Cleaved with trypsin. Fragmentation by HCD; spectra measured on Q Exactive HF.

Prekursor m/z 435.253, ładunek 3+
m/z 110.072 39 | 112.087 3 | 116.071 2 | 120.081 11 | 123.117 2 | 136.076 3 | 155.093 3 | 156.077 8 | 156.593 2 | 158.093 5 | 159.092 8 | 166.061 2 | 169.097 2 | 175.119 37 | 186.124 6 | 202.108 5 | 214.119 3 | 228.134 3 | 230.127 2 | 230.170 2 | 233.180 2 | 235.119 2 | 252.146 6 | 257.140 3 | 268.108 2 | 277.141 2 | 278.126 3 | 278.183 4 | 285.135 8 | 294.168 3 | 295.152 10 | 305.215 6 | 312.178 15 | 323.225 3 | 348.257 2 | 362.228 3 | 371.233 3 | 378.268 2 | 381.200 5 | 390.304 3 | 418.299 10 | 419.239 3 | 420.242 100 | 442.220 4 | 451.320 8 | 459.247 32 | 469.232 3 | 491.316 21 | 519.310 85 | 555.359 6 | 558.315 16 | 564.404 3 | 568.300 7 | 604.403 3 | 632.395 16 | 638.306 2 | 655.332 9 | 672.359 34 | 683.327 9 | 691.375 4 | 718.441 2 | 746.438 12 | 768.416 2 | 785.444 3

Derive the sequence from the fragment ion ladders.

Precursor m/z 435.253 at 3+ works out to 1302.737 Da neutral mass.

Series: y; read from: C-terminus; start: water plus a proton (19.018):
y1 175.119: +156.101 = R
y2 312.178: +137.059 = H
y3 459.247: +147.069 = F
y4 558.315: +99.068 = V
y5 672.359: +114.044 = N
y6 785.444: +113.085 = L/I
Final y -> MH+: 518.30 = a gap that may be D + V, after taking off the terminal +304.21 (this step gives no order)

With a proton (1.007) as the starting point, the b ladder from the N-terminus reads:
b1 420.242: +419.235 = D with the terminal +304.21
b2 519.310: +99.068 = V
b3 632.395: +113.085 = L/I
b4 746.438: +114.043 = N

Assigned peptide (tmtpro)-DVINVFHR, theoretical mass 1302.737 Da. Telling L from I takes more than these masses.

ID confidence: very high, 99%
Fragment ions:
175.119	y1
312.178	y2
156.593	y2^2
459.247	y3
230.127	y3^2
558.315	y4
672.359	y5
785.444	y6
420.242	b1
519.310	b2
632.395	b3
746.438	b4
158.093	y1-17
294.168	y2-18
295.152	y2-17
442.220	y3-17
655.332	y5-17
768.416	y6-17
491.316	a2
604.403	a3
718.441	a4
186.124	NV-28 internal
214.119	NV internal
228.134	IN internal
257.140	FH-28 internal
285.135	FH internal
110.072	H immonium
112.087	R-17 immonium
120.081	F immonium
305.215	tag ion